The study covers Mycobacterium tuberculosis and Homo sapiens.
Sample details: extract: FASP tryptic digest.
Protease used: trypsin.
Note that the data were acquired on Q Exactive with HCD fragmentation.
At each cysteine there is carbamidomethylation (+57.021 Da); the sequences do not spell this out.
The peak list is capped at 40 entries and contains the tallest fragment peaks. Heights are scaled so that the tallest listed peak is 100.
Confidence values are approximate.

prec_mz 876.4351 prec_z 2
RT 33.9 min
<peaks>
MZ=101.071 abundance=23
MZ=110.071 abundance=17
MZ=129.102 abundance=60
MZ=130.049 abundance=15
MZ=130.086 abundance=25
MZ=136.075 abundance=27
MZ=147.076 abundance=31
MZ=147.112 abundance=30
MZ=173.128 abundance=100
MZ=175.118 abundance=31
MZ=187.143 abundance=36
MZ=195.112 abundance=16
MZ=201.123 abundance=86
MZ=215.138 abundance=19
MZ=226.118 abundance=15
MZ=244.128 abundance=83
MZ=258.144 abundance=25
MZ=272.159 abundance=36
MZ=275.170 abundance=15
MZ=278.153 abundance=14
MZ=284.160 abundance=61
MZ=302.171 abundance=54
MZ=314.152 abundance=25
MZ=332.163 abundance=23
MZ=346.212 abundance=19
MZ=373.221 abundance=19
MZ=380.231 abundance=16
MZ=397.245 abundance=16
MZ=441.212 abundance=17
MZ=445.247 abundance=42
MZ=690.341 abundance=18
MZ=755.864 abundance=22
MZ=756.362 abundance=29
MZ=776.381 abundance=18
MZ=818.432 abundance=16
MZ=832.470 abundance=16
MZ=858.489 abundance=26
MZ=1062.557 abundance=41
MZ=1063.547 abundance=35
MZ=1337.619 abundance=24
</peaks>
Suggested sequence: TVTIN(+0.98)CPFKTENAQK (very high, 98%)
PTMs: deamidation on N5; Monoisotopic mass: 1750.8560 Da; Matched intensity: 57%; Backbone bonds with an ion: 9 of 14; Source protein: Polymeric immunoglobulin receptor (PIGR, P01833); Protein positions: 147-161; Species: Homo sapiens
Matched peaks:
147.112: y1+
275.170: y2+
346.212: y3+
690.341: y6+
818.432: y7+
1062.557: y9+
1337.619: y11+
776.381: y13++
201.123: b2+
302.171: b3+
129.102: y1-H2O+
130.086: y1-NH3+
258.144: y2-NH3+
284.160: b3-H2O+
397.245: b4-H2O+
173.128: a2+
187.143: int. TI-CO
215.138: int. TI
373.221: int. PFK
101.071: imm Q